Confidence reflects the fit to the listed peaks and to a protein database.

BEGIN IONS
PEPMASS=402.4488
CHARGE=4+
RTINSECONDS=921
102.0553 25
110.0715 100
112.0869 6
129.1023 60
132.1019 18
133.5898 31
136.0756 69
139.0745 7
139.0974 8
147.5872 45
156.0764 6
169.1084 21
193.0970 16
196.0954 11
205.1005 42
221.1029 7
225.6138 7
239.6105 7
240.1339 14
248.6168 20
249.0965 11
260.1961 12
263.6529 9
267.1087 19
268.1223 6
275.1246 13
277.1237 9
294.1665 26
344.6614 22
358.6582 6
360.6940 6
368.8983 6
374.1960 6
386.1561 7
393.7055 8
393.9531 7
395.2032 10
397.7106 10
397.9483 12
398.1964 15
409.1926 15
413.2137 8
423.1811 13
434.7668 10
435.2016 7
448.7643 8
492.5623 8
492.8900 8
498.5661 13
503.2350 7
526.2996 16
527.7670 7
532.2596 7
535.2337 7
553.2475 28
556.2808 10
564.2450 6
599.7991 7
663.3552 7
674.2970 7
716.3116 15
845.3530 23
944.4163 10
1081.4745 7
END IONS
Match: RHDSGYEVHHQ(+0.98)KL - fairly confident
Modified residues: deamidation on Q11
Calculated monoisotopic mass: 1605.7648 Da
Error: +0.8 ppm
Intensity explained: 69%
Bond coverage: 10 of 12
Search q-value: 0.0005
Source protein: Amyloid-beta precursor protein (APP, P05067)
Residues: 676-688
Precursor neutral mass: 1605.766 Da
Matched peaks: 102.0553 -> Imm-E, 110.0715 -> Imm-H, 112.0869 -> Imm-R-NH3, 132.1019 -> y1, 136.0756 -> Imm-Y, 139.0745 -> b2-NH3++, 147.5872 -> b2++, 196.0954 -> b3-H2O++, 205.1005 -> b3++, 239.6105 -> b4-H2O++, 248.6168 -> b4++, 260.1961 -> y2, 263.6529 -> y4++, 267.1087 -> int(HQ(+0.98)), 268.1223 -> b5-H2O++, 275.1246 -> int(HH), 277.1237 -> b5++, 294.1665 -> b2, 358.6582 -> b6++, 374.1960 -> int(VHH), 395.2032 -> int(HQ(+0.98)K), 397.9483 -> precursor-H2O++++, 398.1964 -> precursor-NH3++++, 409.1926 -> b3, 423.1811 -> b7++, 492.5623 -> b12+++, 503.2350 -> int(EVHH), 526.2996 -> y4, 527.7670 -> y8++, 532.2596 -> int(HHQ(+0.98)K), 535.2337 -> b5-H2O, 553.2475 -> b5, 556.2808 -> y9++, 599.7991 -> y10++, 663.3552 -> y5, 674.2970 -> b11++, 716.3116 -> b6, 845.3530 -> b7, 944.4163 -> b8, 1081.4745 -> b9

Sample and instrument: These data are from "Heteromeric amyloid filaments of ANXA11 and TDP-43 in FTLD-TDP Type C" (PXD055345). Organism of origin: Homo sapiens. Digestion: chymotrypsin. Acquisition details: instrument Q Exactive Plus, fragmentation HCD.